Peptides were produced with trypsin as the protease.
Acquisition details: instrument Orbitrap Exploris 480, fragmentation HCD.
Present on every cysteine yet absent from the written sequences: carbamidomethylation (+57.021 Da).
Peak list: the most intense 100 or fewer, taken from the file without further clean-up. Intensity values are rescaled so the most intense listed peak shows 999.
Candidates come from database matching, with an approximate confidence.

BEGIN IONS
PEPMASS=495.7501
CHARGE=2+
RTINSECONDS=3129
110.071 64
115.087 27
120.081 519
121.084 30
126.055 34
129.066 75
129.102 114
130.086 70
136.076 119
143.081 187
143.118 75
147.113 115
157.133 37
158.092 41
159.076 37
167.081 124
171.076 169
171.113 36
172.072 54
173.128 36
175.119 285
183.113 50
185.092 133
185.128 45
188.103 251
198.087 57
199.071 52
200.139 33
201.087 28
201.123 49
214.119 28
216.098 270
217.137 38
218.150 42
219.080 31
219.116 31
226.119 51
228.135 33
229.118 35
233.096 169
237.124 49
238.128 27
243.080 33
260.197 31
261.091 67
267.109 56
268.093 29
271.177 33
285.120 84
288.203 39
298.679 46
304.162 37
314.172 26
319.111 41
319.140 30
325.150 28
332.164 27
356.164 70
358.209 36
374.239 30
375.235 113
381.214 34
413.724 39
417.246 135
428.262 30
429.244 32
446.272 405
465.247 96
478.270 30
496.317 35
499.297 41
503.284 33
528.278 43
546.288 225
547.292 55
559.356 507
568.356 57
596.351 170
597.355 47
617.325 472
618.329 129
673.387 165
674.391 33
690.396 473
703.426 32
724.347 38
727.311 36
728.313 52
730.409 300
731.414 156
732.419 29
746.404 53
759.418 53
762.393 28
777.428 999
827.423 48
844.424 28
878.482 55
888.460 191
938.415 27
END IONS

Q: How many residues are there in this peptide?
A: A total of 8 residues.

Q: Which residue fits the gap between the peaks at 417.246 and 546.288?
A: The match is glutamate (E): gap 129.042, residue mass 129.043.

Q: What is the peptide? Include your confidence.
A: EMLAEIER
Match confidence: 99%

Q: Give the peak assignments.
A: 175.12 y1, 304.16 y2, 417.25 y3, 546.29 y4, 617.33 y5, 730.41 y6, 261.09 b2, 158.09 y1-NH3, 528.28 y4-H2O, 844.42 y7-NH3, 243.08 b2-H2O, 356.16 b3-H2O, 233.10 a2, 547.29 y4+i, 618.33 y5+i, 731.41 y6+i, 732.42 y6+2i

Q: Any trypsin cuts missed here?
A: The peptide contains none.

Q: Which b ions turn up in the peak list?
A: b2.

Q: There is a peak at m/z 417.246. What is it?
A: At m/z 417.246 the ion is y3, which denotes the last 3 residues (IER), charge 1+.